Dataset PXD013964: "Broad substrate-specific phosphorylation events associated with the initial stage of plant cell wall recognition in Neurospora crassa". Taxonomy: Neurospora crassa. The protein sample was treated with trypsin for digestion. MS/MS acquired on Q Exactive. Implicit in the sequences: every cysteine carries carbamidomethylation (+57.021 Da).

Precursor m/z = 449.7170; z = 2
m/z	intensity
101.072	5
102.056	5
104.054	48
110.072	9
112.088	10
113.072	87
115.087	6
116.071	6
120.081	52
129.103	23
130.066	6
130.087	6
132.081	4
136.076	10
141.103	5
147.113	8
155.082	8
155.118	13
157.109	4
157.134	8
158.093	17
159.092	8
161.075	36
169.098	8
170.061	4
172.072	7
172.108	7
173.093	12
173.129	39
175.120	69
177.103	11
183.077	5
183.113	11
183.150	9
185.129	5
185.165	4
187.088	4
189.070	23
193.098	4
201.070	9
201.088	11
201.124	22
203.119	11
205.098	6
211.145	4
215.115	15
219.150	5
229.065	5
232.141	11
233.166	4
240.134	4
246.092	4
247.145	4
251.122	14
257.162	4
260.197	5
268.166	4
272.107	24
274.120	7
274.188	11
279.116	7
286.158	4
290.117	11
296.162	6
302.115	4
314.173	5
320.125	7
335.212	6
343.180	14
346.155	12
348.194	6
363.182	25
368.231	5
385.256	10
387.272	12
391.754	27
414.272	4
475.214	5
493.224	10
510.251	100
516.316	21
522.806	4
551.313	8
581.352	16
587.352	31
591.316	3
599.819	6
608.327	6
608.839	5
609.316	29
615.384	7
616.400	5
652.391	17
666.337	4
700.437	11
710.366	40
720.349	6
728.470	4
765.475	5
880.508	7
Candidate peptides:
* GMTVFMGR (very high, 99%)
Calculated mass: 897.4201 Da
Precursor mass error: -0.7 ppm
Share of listed intensity explained: 42%
Protein match: Large ribosomal subunit protein uL3m (mrpl9, Q1K8T6)
Residues: 116-123
Organism: Neurospora crassa
Neutral mass: 897.419 Da
Order not fixed by the main ion series: G1-M2
Peak assignments: 175.120: y1, 232.141: y2, 363.182: y3, 510.251: y4, 609.316: y5, 710.366: y6, 189.070: b2, 290.117: b3, 157.109: y1-18, 158.093: y1-17, 215.115: y2-17, 346.155: y3-17, 493.224: y4-17, 272.107: b3-18, 161.075: a2, 348.194: internal-TVF, 104.054: Imm-M, 112.088: Imm-R-17, 120.081: Imm-F